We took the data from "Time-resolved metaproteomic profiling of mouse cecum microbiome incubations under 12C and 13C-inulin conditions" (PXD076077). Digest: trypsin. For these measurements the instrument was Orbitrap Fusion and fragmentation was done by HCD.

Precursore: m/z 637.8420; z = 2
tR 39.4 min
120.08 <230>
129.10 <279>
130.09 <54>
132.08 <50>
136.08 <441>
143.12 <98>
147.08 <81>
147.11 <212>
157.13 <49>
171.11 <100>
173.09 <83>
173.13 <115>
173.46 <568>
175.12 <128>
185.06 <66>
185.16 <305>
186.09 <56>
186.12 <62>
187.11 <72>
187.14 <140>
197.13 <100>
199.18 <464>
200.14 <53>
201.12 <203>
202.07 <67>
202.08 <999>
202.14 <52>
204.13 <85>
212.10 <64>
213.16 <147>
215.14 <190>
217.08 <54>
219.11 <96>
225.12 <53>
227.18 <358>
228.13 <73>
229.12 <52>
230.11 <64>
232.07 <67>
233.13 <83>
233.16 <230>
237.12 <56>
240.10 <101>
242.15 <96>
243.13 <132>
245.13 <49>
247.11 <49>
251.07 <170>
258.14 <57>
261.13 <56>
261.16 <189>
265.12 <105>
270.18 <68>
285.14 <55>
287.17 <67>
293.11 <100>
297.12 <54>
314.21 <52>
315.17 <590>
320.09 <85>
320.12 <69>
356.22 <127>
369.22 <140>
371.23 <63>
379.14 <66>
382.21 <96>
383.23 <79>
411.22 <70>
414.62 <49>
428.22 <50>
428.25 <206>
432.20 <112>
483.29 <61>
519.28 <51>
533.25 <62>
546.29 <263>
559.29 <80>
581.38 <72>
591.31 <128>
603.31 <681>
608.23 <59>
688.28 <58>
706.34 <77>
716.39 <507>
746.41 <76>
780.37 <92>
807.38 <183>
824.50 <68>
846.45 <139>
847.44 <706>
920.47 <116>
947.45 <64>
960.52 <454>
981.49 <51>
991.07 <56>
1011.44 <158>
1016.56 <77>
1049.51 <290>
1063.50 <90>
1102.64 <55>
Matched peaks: 202.08 b2 | 847.44 y9 | 603.31 y7 | 315.17 b3 | 716.39 y8 | 960.52 y10 | 129.10 y1-18 | 546.29 y6 | 147.11 y1 | 428.25 b4 | 204.13 y2 | 559.29 b5 | 187.11 y2-17 | 411.22 b4-17 | 287.17 a3 | 185.06 b2-17 | 186.12 y2-18 | 130.09 y1-17
Top hit: SNIIMIGPTGSGK (0.95)
Modified residues: none
Calculated monoisotopic mass: 1273.6700 Da
Precursor error: -0.5 ppm
Explained intensity: 37%
Backbone bonds with an ion: 8 of 12
Measured neutral mass: 1273.669 Da
Stretches of unproven order: S1-N2, P8-S11